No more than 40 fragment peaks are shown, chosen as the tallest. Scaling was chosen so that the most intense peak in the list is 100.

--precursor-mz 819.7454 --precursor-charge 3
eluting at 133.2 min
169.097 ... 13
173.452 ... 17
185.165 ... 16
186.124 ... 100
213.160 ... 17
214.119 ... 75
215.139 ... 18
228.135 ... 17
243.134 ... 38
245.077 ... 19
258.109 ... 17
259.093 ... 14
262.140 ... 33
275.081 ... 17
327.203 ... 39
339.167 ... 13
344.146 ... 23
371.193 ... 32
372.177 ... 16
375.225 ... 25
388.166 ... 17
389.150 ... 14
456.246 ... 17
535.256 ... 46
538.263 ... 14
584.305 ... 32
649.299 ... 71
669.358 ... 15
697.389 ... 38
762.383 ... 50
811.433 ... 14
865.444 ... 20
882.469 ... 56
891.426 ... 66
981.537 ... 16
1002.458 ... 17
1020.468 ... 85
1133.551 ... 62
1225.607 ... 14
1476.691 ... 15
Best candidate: NVIEQINAVEDVLEELNC(cam)LDK
Assignment confidence: 99%
Runners-up: none found
Share of listed intensity explained: 94%
Bond coverage: 17 of 20
Protein match: GTPase HflX (hflX, D5RDR1)
Position in protein: 463-483
Species: Fusobacterium nucleatum
Measured neutral mass: 2456.214 Da
Order not shown by the fragments: N1-V2, E10-D11, D20-K21
Fragment ions:
185.17	internal VI-CO
186.12	a2
213.16	internal VI
214.12	b2
215.14	internal IE-CO
228.14	internal IN
243.13	internal IE
245.08	internal ED
258.11	internal EQ
259.09	internal EE
262.14	y2
275.08	internal NC(cam)
327.20	b3
344.15	internal VED
371.19	internal IEQ
372.18	internal LEE
375.23	y3
388.17	internal LNC(cam)
389.15	internal C(cam)LD
456.25	b4
535.26	y4
584.31	b5
649.30	y5
697.39	b6
762.38	y6
811.43	b7
865.44	b8-NH3
882.47	b8
891.43	y7
981.54	b9
1002.46	y8-H2O
1020.47	y8
1133.55	y9
1225.61	b11
1476.69	y12

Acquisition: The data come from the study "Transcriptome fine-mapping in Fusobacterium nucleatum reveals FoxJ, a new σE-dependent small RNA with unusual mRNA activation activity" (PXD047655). Sampled organism(s): Fusobacterium nucleatum subsp. nucleatum ATCC 23726. Sample details: strain: ATCC 23726; material: cells; genome: NZ_CP028109.1. The digestion used trypsin. Fragmentation was carried out by HCD, with Orbitrap Fusion as the instrument.